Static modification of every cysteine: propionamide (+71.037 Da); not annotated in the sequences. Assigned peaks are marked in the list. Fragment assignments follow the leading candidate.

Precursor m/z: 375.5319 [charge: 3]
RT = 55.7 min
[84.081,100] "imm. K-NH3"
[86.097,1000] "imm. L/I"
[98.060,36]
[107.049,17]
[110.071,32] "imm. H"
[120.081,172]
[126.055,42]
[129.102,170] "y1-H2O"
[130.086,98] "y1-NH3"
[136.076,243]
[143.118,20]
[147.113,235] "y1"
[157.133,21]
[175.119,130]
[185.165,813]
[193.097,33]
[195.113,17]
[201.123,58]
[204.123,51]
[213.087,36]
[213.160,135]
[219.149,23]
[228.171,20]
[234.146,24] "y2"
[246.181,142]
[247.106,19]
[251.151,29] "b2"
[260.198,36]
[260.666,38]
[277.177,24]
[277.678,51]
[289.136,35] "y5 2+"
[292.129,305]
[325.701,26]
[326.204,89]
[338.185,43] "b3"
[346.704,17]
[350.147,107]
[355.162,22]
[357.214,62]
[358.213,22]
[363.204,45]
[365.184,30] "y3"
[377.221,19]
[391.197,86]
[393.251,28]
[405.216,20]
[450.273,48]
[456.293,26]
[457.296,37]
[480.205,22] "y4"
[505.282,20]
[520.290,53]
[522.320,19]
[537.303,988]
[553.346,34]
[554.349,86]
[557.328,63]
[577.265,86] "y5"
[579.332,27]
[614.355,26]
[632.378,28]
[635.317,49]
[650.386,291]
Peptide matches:
* IHSPIPDMSK: very high
PTMs: none | Formula: C49H81N13O15S | Calculated mass: 1123.5696 Da | Explained intensity: 28% | Cleavages seen: 7 of 9 | Source protein: Zinc finger CCHC domain-containing protein 8 (ZCCHC8, Q6NZY4) | Residues: 656-665 | Stretches of unproven order: I1-H2, P4-I5

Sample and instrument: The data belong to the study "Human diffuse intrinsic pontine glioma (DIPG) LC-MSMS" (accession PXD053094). This one is from Homo sapiens. Sample conditions: material: anti-Flag immunoprecipitate from whole-cell lysate; extract: Flag affinity pull-down, SDS-PAGE gel bands. Enzymatic digestion was performed using trypsin. Tandem mass spectra were obtained on Q Exactive HF by means of HCD fragmentation.